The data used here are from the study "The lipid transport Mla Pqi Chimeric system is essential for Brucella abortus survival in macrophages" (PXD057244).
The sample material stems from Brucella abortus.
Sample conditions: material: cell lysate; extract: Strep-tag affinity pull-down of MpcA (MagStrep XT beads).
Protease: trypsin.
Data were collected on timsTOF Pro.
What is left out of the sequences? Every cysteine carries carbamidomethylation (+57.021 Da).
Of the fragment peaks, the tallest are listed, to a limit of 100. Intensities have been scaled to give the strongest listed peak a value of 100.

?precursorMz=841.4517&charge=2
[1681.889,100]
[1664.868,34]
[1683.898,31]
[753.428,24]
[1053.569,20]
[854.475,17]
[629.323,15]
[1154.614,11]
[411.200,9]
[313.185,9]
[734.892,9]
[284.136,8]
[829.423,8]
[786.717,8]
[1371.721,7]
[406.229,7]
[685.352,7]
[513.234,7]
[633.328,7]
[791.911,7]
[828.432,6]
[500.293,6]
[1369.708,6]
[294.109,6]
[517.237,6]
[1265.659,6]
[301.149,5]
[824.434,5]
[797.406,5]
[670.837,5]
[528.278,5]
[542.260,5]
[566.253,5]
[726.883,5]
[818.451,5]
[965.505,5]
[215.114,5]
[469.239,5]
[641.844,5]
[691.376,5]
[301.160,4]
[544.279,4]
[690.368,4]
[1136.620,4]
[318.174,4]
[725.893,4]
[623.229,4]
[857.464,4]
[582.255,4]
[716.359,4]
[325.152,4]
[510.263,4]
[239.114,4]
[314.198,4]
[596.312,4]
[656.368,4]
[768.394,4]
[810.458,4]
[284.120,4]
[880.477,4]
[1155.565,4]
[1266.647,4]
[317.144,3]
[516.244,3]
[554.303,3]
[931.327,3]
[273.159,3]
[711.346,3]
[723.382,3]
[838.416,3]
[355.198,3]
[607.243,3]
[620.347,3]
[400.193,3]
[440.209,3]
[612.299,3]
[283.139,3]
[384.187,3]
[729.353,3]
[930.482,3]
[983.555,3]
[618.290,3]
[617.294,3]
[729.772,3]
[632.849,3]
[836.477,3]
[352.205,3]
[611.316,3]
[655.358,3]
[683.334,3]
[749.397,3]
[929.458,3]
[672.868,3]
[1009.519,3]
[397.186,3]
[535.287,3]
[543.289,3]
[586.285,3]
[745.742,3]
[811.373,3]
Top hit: VNVSQTAQTPLHTSAK (firm, 99%)
Formula: C71H120N22O25 | Monoisotopic mass: 1680.8795 Da | Precursor mass error: +5.6 ppm | Matched intensity: 48% | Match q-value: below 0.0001 | Protein match: Ferrochelatase (hemH, P0A3D8) | Species: Brucella abortus
Peak annotations:
internal-NVS-H2O	283.139
internal-NVS	301.149
b3	313.185
internal-SQT	317.144
internal-HTSA	397.186
y4	406.229
b5-H2O	510.263
b5	528.278
y5	543.289
b6-H2O	611.316
b6-NH3	612.299
b6	629.323
y12-NH3²⁺	633.328
y12²⁺	641.844
y6	656.368
b7-NH3	683.334
y13²⁺	685.352
y14-H2O²⁺	725.893
y14²⁺	734.892
y7	753.428
b15²⁺	768.394
y15²⁺	791.911
b8	828.432
y8	854.475
b9	929.458
y9-NH3	965.505
y10	1053.569
y11-H2O	1136.620
y11	1154.614
y12-NH3	1265.659
y13	1369.708
p	1681.889